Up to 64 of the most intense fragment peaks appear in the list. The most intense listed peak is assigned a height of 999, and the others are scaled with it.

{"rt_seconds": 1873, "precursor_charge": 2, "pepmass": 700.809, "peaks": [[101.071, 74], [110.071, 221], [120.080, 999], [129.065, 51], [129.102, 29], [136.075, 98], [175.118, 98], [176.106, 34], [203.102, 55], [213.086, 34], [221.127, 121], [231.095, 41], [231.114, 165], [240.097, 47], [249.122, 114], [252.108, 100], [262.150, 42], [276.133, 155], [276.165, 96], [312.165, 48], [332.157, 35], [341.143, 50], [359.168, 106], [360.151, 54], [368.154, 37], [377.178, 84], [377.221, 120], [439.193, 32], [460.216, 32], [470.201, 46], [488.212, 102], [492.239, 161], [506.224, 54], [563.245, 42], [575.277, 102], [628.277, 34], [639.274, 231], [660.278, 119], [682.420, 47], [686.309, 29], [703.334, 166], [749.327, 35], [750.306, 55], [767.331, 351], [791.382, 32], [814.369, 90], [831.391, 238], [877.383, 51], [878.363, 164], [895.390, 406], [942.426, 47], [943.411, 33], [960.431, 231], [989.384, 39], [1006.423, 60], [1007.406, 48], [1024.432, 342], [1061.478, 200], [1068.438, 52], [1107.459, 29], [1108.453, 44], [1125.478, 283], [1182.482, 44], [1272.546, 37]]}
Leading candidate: GAFTEQQM[Oxidation]DTTR
ID confidence: 0.99
Alternative assignments: nothing close
Modified residues: oxidation on M8
Theoretical neutral mass: 1399.6038 Da
Cleavages seen: 9 of 11
Protein match: Multidrug resistance protein MdtA-like barrel-sandwich hybrid domain-containing protein (VC_A0047, Q9KNB8)
Location: 155-166
Residues whose order the peaks leave open: G1-A2, D9-T10
Annotated peaks:
120.080: immonium F
895.390: y7+
767.331: y6+
1024.432: y8+
1125.478: y9+
831.391: y7-CH4SO+
639.274: y5+
960.431: y8-CH4SO+
1061.478: y9-CH4SO+
703.334: y6-CH4SO+
878.363: y7-NH3+
492.239: y4+
276.133: b3+
221.127: int FT-CO
249.122: int FT
359.168: b4-H2O+
575.277: y5-CH4SO+
488.212: b5-H2O+
175.118: y1+
276.165: y2+
377.178: b4+
101.071: a2+
1006.423: y8-H2O+
750.306: y6-NH3+
203.102: int TT
506.224: b5+
877.383: y7-H2O+
129.065: b2+
1007.406: y8-NH3+
1108.453: y9-NH3+
563.245: y9++
231.095: int TE
1272.546: y10+
749.327: y6-H2O+
213.086: int TE-H2O
439.193: y7-H2O++

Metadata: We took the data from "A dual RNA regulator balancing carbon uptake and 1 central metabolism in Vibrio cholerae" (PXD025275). Source organism: Vibrio cholerae O1 biovar El Tor str. N16961. Recorded for this sample: material: cell lysate immunoprecipitate; genotype: wild type with SPA-tagged vcdP over-expression plasmid; treatment: anti-FLAG pull-down; medium: LB; time: mid-log phase. For digestion, trypsin was used. These are HCD spectra acquired on Q Exactive Plus.